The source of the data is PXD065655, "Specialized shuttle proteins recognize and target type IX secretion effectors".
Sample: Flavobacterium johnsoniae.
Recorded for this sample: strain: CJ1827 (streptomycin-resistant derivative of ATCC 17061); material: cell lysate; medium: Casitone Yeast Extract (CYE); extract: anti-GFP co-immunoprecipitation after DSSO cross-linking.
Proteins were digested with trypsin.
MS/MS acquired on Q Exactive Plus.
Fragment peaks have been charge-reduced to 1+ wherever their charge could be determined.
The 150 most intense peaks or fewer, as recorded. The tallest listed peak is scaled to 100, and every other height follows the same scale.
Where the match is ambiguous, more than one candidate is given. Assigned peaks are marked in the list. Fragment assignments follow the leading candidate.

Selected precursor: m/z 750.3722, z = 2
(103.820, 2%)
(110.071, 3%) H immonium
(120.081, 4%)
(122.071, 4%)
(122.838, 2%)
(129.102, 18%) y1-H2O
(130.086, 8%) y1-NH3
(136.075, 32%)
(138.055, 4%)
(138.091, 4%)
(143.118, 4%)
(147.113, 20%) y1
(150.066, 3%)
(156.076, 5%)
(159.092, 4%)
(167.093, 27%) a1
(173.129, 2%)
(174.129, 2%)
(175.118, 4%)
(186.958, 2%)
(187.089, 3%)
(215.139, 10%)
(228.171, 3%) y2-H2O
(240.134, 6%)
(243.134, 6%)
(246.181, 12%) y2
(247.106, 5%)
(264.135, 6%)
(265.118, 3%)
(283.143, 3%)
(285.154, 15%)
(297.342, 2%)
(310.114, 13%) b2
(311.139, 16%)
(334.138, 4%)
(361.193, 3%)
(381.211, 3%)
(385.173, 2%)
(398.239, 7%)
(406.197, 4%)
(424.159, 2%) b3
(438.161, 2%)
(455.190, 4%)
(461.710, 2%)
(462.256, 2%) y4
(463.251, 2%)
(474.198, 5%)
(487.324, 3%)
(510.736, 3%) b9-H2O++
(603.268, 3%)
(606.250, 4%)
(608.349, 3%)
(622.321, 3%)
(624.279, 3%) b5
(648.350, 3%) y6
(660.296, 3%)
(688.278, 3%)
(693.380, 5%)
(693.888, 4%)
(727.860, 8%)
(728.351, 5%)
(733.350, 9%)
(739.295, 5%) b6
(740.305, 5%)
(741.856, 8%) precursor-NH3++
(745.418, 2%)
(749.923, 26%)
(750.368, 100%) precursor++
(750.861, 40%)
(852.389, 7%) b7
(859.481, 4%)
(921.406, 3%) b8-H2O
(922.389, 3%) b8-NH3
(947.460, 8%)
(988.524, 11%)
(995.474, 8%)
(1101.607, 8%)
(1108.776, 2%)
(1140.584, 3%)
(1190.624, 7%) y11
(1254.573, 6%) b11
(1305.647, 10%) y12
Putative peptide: H[+57.0215]DNSLDISVSEVK
Probability correct: 60%
Also possible: [+57.0215]-HDNSLDISVSEVK, 15%; HD[+57.0215]NSLDISVSEVK, 10%
The peaks do not settle the modification site.
From protein: Adhesin domain-containing protein (SAMN05444388_115105, A0A1M5V2C2)
Position in protein: 308-320
Organism: Flavobacterium johnsoniae